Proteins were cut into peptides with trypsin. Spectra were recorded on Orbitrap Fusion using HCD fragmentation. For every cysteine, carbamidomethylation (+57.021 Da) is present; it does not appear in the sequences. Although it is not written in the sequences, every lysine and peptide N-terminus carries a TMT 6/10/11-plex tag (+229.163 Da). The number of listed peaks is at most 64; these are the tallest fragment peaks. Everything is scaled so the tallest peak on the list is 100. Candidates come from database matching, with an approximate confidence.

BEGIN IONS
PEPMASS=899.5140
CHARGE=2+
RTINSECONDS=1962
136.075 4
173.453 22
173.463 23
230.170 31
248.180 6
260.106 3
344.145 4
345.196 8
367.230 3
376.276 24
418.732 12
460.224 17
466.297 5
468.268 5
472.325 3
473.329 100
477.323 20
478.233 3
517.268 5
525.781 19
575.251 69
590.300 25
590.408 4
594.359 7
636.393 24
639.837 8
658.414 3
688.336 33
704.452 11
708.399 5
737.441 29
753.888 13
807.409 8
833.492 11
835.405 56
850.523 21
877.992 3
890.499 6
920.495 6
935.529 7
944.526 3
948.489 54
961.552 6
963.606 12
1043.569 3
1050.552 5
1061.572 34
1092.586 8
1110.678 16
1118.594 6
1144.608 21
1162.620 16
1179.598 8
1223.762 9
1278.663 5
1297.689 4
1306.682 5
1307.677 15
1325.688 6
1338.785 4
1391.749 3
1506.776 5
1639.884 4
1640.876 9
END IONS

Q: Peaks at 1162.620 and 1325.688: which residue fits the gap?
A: Peak-to-peak difference 163.068; matches tyrosine (Y), residue mass 163.063.

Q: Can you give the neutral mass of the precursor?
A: The neutral mass is 1797.013 Da, from (m/z − 1.00728) × 2.

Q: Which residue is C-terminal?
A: K = lysine.

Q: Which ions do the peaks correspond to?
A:
y1	376.276
y2	473.329
y3	636.393
y4	737.441
y5	850.523
y6	963.606
y7	1110.678
y8	1223.762
y9	1338.785
b1	345.196
b2	460.224
b3	575.251
b4	688.336
b5	835.405
b6	948.489
b7	1061.572
b8	1162.620
b9	1325.688
y5-NH3	833.492
b7-H2O	1043.569
b8-H2O	1144.608
b9-H2O	1307.677
a5	807.409
a6	920.495
a9	1297.689
precursor-H2O 2+	890.499
internal DDI	344.145
imm. Y	136.075
tag ion	230.170

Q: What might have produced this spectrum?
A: DDDIFIITYPK - fairly high